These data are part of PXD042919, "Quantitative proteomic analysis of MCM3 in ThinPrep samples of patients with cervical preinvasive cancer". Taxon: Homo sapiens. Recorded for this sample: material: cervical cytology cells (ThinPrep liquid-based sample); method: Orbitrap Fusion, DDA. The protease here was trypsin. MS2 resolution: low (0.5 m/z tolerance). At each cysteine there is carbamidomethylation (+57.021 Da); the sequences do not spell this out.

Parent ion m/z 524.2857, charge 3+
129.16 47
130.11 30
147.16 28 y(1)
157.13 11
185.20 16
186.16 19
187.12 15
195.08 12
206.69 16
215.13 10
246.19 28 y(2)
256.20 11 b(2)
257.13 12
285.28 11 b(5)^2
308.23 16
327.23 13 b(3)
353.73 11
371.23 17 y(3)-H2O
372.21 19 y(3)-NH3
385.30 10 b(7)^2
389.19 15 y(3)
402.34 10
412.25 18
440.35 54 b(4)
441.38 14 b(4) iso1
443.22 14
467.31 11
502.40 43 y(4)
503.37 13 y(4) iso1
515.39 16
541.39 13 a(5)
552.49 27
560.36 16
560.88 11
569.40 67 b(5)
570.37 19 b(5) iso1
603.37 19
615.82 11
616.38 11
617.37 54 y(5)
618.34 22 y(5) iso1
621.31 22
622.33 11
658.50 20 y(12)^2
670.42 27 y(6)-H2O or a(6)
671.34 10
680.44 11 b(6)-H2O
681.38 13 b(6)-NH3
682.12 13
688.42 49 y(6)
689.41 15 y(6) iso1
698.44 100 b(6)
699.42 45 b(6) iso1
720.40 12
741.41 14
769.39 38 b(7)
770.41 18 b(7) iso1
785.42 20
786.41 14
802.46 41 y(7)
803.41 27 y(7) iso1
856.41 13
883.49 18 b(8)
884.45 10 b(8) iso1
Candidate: VRALEEANADLE[Methyl]VK, probability 90%
Error: -0.6 ppm
Share of listed intensity explained: 63%
Bond coverage: 12 of 13
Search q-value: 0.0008
Measured neutral mass: 1569.835 Da